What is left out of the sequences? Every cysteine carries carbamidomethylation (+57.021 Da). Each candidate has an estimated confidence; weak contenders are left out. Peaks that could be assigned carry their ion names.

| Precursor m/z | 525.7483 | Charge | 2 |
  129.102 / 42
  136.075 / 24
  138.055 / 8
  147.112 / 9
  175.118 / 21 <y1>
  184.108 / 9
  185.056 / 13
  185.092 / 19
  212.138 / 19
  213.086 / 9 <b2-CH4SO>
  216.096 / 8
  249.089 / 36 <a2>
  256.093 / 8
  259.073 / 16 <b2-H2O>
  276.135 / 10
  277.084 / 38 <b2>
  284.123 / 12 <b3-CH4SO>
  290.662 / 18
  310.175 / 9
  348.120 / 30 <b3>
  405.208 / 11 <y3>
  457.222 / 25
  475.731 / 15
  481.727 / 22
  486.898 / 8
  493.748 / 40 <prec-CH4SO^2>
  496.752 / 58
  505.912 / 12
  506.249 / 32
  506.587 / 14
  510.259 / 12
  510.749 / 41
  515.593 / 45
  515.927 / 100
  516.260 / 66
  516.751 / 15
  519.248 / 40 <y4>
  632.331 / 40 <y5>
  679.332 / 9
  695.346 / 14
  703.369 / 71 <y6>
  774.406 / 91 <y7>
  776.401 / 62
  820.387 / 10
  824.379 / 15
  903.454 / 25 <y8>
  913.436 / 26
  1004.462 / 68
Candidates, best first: {"M[+15.9949]EAALNTER": "almost certain, 99%"}
Modifications: oxidation on M1
Chemical formula: C41H71N13O17S
Precursor error: +0.8 ppm
Matched intensity: 36%
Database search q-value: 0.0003
Residues whose order the peaks leave open: T7-E8

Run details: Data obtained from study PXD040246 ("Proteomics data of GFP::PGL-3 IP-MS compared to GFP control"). This one is from Caenorhabditis elegans. The protease used was trypsin. The instrument in this experiment was Orbitrap Exploris 480; ions were fragmented by HCD.